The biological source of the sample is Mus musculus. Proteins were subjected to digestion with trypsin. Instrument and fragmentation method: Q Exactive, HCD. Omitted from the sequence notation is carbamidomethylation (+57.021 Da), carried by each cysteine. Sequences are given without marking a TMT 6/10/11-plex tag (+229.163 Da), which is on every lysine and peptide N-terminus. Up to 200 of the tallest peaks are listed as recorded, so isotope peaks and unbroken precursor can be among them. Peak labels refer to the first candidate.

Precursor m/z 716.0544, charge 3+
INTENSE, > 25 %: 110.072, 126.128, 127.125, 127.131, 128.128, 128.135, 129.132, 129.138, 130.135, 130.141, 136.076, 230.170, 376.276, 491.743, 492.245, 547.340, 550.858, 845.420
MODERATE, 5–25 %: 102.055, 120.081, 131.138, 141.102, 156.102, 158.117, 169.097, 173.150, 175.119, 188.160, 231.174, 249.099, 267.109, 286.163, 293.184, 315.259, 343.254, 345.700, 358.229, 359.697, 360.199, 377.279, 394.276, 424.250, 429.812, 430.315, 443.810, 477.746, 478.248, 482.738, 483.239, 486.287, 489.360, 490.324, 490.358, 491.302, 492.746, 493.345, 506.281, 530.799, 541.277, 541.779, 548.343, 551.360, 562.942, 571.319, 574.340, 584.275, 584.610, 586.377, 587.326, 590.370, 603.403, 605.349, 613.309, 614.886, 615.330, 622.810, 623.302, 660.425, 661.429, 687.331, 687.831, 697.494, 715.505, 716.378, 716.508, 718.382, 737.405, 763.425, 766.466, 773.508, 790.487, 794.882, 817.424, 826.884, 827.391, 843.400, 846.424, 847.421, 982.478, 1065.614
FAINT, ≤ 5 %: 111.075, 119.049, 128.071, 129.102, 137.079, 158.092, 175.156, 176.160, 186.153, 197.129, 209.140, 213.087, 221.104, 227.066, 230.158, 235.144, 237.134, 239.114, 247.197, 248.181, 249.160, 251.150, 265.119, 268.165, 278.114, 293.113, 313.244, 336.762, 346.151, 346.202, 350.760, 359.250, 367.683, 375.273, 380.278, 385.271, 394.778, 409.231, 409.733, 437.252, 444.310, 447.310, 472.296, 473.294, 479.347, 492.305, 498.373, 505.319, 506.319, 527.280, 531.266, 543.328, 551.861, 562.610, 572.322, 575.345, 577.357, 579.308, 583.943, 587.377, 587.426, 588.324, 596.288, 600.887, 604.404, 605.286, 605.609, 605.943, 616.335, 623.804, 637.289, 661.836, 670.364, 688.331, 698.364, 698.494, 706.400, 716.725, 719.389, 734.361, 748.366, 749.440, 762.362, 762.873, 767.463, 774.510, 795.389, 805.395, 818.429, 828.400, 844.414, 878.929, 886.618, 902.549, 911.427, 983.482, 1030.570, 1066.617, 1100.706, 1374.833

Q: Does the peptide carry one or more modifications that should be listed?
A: None.

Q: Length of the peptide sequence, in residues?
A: Its length is 14 residues.

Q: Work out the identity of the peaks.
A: y1 +K (376.276), y2 +N (490.324), y3 +G (547.340), y4 +L (660.425), y5 +L (773.508), y6 +E (902.549), y7 +Y (1065.614), b1 +Q (358.229), b2 +Q (486.287), b3 +E (615.330), b5 +TE (845.420), b6 +H (982.478), b6++ (491.743), b7++ +V (541.277), b8++ +Y (622.810), b9++ +E (687.331), y1-NH3 (359.250), y2-NH3 (473.294), b4-H2O (698.364), b6-H2O++ (482.738), a5 (817.424), internal HV-CO (209.140), internal HV (237.134), internal EH-CO (239.114), internal EH-H2O (249.099), internal YE-CO (265.119), internal EH (267.109), internal YE (293.113), imm(E) (102.055), imm(H) (110.072), imm(Y) (136.076), tag ion (230.170), reporter ion (126.128), reporter ion (127.125), reporter ion (127.131), reporter ion (128.128), reporter ion (128.135), reporter ion (129.132), reporter ion (129.138), reporter ion (130.135), reporter ion (130.141), reporter ion (131.138), imm(H) M+1 (111.075), imm(Y) M+1 (137.079), tag ion M+1 (231.174), y1 M+1 (377.279), b6++ M+1 (492.245), b6++ M+2 (492.746), b7++ M+1 (541.779), y3 M+1 (548.343), b3 M+1 (616.335), y4 M+1 (661.429), b9++ M+1 (687.831), b9++ M+2 (688.331), y5 M+1 (774.510), a5 M+1 (818.429), b5 M+1 (846.424), b5 M+2 (847.421), b6 M+1 (983.482), y7 M+1 (1066.617)

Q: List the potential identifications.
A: QQETEHVYELLGNK
Reliability: firm, 99%
Alternative assignments: none found

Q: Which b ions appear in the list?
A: b1, b2, b3, b5, b6, b7, b8 and b9.

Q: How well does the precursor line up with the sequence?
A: Theoretical m/z = 716.0563, thus error = -2.7 ppm.

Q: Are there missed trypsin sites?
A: Zero missed sites.

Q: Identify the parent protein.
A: Myomegalin (Pde4dip, Q80YT7), residues 95 to 108.